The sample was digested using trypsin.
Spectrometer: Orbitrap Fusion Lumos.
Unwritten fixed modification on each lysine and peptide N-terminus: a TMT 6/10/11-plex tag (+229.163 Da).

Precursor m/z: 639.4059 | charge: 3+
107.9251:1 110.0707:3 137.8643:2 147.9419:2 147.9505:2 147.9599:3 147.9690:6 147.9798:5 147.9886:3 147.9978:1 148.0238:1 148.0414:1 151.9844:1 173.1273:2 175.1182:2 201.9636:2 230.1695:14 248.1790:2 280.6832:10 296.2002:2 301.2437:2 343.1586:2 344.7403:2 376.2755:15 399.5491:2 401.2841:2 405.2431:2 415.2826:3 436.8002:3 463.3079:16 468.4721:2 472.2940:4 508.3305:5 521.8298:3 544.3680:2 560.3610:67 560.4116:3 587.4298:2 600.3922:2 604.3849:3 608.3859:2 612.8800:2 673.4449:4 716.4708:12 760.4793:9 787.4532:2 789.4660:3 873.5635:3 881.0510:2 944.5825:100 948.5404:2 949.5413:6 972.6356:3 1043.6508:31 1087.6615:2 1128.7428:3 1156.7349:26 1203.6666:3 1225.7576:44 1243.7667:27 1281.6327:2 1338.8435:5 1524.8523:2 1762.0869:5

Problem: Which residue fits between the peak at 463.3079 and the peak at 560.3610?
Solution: Gap 97.0531: proline (P), residue mass 97.0528.

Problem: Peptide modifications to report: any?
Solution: None to report.

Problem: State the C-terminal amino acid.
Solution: That is lysine (K).

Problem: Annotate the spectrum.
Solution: tag ion = 230.1695; y3++ = 280.6832; y1+ = 376.2755; b3++ = 415.2826; y2+ = 463.3079; y3+ = 560.3610; b1+ = 587.4298; y4+ = 673.4449; b2+ = 716.4708; y5+ = 760.4793; y6+ = 873.5635; b4+ = 944.5825; y7+ = 972.6356; b5+ = 1043.6508; y8+ = 1087.6615; a6+ = 1128.7428; b6+ = 1156.7349; b7-H2O+ = 1225.7576; b7+ = 1243.7667; b8-H2O+ = 1338.8435

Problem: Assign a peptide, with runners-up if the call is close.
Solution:
1. KEIDVISIPSK	very high